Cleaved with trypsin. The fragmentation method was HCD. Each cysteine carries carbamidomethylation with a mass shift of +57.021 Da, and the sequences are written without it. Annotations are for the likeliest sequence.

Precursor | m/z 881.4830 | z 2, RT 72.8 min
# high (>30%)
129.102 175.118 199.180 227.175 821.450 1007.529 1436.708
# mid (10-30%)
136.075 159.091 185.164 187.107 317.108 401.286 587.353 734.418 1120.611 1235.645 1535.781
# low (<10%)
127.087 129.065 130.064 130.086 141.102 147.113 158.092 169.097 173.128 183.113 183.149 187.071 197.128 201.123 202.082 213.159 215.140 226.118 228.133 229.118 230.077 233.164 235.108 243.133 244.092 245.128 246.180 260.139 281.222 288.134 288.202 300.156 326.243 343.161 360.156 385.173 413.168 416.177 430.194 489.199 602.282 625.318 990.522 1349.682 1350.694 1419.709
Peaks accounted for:
ion	m/z
y1 +R	175.118
y2 +L	288.202
y3 +L	401.286
y5 +GE	587.353
y6 +F	734.418
y7 +S	821.450
y8 +W	1007.529
y9 +L	1120.611
y10 +D	1235.645
y11 +N	1349.682
y12 +S	1436.708
y13 +V	1535.781
b2 +LL	227.175
b3 +V	326.243
y1-NH3	158.092
b6-NH3	625.318
a2	199.180
internal VS-H2O	169.097
internal LV-CO	185.164
internal GE	187.071
internal VS	187.107
internal DL-CO	201.123
internal SN	202.082
internal LV	213.159
internal EL-CO	215.140
internal DL	229.118
internal ND	230.077
internal SF	235.108
internal EL	243.133
internal GEL	300.156
internal SND	317.108
internal NDL	343.161
internal VSND	416.177
internal SNDL	430.194
imm. W	159.091
y11 13C	1350.694
Assignment: LLVSNDLWSFGELLR
Confidence: 0.99
Mods: none; Monoisotopic mass: 1760.9461 Da; Mass error: +3.0 ppm; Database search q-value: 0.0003; Measured neutral mass: 1760.951 Da; Residues whose order the peaks leave open: G11-E12